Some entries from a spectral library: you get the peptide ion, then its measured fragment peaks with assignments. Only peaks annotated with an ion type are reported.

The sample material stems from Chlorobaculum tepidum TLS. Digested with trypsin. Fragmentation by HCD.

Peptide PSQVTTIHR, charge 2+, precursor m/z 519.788
m=185.0919 h=36 = b2+; m=295.1399 h=29 = b3-H2O+; m=312.1776 h=16 = y2+; m=313.1510 h=25 = b3+; m=419.2352 h=16 = y7-NH3++;
m=526.3090 h=30 = y4+; m=627.3578 h=100 = y5+; m=726.4247 h=79 = y6+; m=837.4616 h=11 = y7-NH3+; m=854.4825 h=55 = y7+;
m=923.5068 h=12 = y8-H2O+; m=924.4965 h=18 = y8-NH3+; m=941.5157 h=87 = y8+
Reliability: 99%